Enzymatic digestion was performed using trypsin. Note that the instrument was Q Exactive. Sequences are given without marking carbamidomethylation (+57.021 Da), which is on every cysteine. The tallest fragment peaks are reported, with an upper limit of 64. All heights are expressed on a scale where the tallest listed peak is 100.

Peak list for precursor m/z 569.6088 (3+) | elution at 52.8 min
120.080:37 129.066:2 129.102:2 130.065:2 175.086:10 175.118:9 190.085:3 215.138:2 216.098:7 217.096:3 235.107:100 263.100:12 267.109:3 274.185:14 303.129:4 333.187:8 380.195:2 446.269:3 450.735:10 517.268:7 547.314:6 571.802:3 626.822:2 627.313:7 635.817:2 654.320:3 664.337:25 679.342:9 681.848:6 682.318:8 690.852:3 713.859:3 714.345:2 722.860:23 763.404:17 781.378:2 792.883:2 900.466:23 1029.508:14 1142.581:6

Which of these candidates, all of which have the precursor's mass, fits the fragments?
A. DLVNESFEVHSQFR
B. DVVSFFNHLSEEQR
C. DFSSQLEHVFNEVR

C, DFSSQLEHVFNEVR.

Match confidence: secure
Ion assignments: 120.080 is immonium F | 175.118 is y(1) | 216.098 is int SQ | 235.107 is a(2) | 263.100 is b(2) | 267.109 is int EH | 274.185 is y(2) | 303.129 is int SSQ | 450.735 is y(7)²⁺ | 517.268 is y(4) | 571.802 is y(9)²⁺ | 626.822 is y(10)-H2O²⁺ | 627.313 is y(10)-NH3²⁺ | 635.817 is y(10)²⁺ | 664.337 is y(5) | 679.342 is y(11)²⁺ | 713.859 is y(12)-H2O²⁺ | 714.345 is y(12)-NH3²⁺ | 722.860 is y(12)²⁺ | 763.404 is y(6) | 900.466 is y(7) | 1029.508 is y(8) | 1142.581 is y(9)